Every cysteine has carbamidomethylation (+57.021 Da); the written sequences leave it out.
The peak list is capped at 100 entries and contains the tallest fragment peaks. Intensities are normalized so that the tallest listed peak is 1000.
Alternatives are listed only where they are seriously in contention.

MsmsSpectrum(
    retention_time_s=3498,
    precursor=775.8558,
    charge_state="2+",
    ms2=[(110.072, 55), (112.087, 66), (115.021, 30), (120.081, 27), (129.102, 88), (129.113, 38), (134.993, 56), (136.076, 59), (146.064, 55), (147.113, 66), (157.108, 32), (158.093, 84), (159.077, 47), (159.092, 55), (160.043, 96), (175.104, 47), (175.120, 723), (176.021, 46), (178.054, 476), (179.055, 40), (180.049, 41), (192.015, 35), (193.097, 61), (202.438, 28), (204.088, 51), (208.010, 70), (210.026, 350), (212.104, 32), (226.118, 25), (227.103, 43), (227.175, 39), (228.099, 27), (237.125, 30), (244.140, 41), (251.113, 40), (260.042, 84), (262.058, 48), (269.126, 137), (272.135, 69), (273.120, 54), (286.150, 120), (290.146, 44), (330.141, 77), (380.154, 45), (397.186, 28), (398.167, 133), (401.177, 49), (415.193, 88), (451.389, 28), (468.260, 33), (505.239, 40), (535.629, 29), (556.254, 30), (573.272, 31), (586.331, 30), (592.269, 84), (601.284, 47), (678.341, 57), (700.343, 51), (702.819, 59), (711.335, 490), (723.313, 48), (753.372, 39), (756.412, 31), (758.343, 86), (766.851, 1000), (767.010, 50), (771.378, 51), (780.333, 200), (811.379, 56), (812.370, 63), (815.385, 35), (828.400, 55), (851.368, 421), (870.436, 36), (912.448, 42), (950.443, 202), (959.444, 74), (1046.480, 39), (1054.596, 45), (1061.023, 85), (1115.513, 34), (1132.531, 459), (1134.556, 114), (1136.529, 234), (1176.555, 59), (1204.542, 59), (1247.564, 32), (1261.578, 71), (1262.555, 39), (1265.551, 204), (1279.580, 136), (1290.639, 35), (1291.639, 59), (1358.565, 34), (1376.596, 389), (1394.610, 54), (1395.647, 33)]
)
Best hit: REKDVGM(ox)WNDER - probable, 85%
Mods: oxidation on M7 | Elemental formula: C63H99N21O23S | Matched intensity: 36% | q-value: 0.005 | Taxon: Homo sapiens | Neutral mass: 1549.697 Da | Residues the ladder does not order: K3-N9
Fragment annotation: Imm-R-NH3 at 112.087, a1 at 129.113, y1-H2O at 157.108, y1-NH3 at 158.093, Imm-W at 159.092, y1 at 175.120, b2-NH3 at 269.126, b2 at 286.150, y3-H2O at 401.177, precursor-H2O^2 at 766.851, b7-NH3 at 815.385, b9-NH3 at 1115.513, b9 at 1132.531, b10 at 1247.564, y10 at 1265.551, b11-H2O at 1358.565, b11 at 1376.596, y11 at 1394.610

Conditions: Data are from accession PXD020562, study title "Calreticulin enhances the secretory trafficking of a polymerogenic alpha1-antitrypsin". Source organism: Homo sapiens. Sample details: strain: Huh7.5; material: hepatoma cells; treatment: transfected with eYFP-ATZ; extract: GFP-Trap pull-down of eYFP-ATZ. Digest: trypsin. Fragmentation used: HCD.